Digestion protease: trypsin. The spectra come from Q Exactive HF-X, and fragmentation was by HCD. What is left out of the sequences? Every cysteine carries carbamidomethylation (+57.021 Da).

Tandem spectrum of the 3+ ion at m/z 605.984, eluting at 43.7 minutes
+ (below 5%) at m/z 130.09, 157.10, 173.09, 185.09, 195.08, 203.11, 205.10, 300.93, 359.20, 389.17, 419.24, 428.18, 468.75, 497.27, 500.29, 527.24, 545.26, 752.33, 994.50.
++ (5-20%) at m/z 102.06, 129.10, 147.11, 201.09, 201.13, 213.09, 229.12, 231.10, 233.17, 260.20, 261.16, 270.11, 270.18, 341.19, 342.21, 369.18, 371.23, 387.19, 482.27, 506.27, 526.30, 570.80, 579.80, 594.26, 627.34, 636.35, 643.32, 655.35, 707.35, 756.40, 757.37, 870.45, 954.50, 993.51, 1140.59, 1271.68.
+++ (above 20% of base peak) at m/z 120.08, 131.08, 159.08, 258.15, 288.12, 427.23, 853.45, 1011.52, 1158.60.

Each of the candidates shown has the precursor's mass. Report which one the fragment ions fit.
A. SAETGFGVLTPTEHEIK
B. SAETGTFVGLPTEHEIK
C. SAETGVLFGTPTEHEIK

Answer C: SAETGVLFGTPTEHEIK.

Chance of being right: 0.99
Marked peaks: 147.11: y1, 260.20: y2, 526.30: y4, 655.35: y5, 756.40: y6, 853.45: y7, 427.23: y7++, 954.50: y8, 1011.52: y9, 506.27: y9++, 1158.60: y10, 579.80: y10++, 1271.68: y11, 636.35: y11++, 159.08: b2, 288.12: b3, 389.17: b4, 545.26: b6, 129.10: y1-H2O, 130.09: y1-NH3, 371.23: y3-H2O, 468.75: y8-H2O++, 993.51: y9-H2O, 994.50: y9-NH3, 1140.59: y10-H2O, 570.80: y10-H2O++, 627.34: y11-H2O++, 270.11: b3-H2O, 131.08: a2, 157.10: int GV, 173.09: int AE-CO, 201.09: int AE, 203.11: int ET-CO, 205.10: int FG, 213.09: int ET-H2O, 231.10: int ET, 233.17: int LF-CO, 258.15: int TGV, 261.16: int LF, 270.18: int GVL, 387.19: int ETGV, 419.24: int LFGT, 594.26: int PTEHE, 707.35: int PTEHEI, 102.06: immonium E, 120.08: immonium F